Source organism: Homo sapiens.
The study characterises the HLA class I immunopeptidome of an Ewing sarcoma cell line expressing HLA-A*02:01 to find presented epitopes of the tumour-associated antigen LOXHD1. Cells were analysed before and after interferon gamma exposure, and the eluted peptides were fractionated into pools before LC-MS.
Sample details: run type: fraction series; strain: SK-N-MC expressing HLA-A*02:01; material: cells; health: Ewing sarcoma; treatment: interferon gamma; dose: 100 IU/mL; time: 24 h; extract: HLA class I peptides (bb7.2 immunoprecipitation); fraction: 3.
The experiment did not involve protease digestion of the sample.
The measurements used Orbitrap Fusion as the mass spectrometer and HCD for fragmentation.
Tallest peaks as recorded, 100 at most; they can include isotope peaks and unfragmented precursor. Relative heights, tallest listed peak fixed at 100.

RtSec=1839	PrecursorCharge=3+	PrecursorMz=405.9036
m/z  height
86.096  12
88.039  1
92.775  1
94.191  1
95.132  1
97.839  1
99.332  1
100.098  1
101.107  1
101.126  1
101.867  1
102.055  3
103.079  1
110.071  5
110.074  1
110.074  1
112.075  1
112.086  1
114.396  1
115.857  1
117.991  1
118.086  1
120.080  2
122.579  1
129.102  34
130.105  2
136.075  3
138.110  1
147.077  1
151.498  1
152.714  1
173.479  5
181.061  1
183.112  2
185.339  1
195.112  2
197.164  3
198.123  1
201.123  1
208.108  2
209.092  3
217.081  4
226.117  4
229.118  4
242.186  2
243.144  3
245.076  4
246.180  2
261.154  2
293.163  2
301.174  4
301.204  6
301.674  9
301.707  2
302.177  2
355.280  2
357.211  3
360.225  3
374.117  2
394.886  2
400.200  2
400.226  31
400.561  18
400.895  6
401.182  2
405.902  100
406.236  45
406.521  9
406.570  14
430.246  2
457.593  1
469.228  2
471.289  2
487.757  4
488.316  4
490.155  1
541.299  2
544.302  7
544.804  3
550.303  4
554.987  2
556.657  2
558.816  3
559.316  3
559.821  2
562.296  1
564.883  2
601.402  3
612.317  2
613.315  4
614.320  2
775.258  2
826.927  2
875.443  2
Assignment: KLDEELKNKV (99%)
PTMs: none
Chemical formula: C53H94N14O18
Calculated monoisotopic mass: 1214.6871 Da
Mass error: +1.6 ppm
Matched intensity: 62%
Backbone bonds with an ion: 8 of 9
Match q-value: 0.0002
From protein: Ubiquitin carboxyl-terminal hydrolase 16 (USP16, Q9Y5T5)
Order not shown by the fragments: none
Peaks accounted for: 86.096 Imm-L/I, 88.039 Imm-D, 101.107 a1, 102.055 Imm-E, 118.086 y1, 242.186 b2, 246.180 y2, 301.204 y5^2, 301.707 y5^2+i, 357.211 b3, 360.225 y3, 374.117 internal-DEE, 400.226 precursor-17^3, 400.561 precursor-17^3+i, 400.895 precursor-17^3+2i, 405.902 precursor^3, 406.236 precursor^3+i, 406.570 precursor^3+2i, 430.246 y7^2, 469.228 b4-17, 471.289 y4-17, 487.757 y8^2, 488.316 y4, 541.299 b9-17^2, 544.302 y9^2, 544.804 y9^2+i, 601.402 y5